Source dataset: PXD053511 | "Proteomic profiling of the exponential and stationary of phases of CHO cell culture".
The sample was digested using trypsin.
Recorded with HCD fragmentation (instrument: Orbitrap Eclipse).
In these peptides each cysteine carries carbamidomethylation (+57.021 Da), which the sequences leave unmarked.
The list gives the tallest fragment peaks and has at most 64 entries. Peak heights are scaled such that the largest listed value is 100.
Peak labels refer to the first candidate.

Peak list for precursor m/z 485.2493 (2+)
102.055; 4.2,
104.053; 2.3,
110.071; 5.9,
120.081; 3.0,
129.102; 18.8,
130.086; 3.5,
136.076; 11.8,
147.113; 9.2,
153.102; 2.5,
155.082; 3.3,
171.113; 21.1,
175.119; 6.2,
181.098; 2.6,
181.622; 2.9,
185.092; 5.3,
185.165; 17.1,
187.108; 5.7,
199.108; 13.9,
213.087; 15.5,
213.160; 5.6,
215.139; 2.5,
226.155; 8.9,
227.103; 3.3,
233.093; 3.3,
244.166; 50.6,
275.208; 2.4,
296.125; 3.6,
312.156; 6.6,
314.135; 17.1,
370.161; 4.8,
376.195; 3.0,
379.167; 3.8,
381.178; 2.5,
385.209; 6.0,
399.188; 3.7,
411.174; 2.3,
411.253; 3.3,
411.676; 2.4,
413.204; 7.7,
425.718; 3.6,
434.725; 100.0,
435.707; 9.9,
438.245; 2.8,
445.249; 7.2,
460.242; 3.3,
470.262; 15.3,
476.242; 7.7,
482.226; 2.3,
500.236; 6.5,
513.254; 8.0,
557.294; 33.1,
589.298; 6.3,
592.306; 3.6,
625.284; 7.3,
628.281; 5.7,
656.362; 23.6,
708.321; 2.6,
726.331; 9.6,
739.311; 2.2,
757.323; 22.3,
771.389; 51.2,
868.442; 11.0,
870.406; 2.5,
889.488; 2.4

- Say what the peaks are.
  434.725 y(8) 2+, 771.389 y(7), 244.166 y(2), 557.294 y(5), 656.362 y(6), 171.113 a(2), 129.102 y(1)-H2O, 314.135 b(3), 213.087 internal-PD, 470.262 y(4), 199.108 b(2), 868.442 y(8), 726.331 b(7), 147.113 y(1), 226.155 y(2)-H2O, 476.242 parent-H2O 2+, 413.204 b(4), 625.284 internal-PDVSPE, 312.156 internal-PDV, 500.236 b(5), 385.209 a(4), 187.108 internal-VS, 185.092 internal-SP, 102.055 immonium E, 399.188 internal-PDVS, 425.718 y(8)-H2O 2+, 296.125 b(3)-H2O, 130.086 y(1)-NH3, 227.103 internal-PE, 708.321 b(7)-H2O, 181.098 b(2)-H2O, 482.226 b(5)-H2O

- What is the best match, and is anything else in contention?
  TPDVSPEPK (very high)

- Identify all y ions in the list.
  y1, y2, y4, y5, y6, y7 and y8.

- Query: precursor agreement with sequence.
  The computed m/z is 485.2480; the error is therefore +2.6 ppm.

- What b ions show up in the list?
  b2, b3, b4, b5 and b7.

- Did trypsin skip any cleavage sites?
  No missed sites.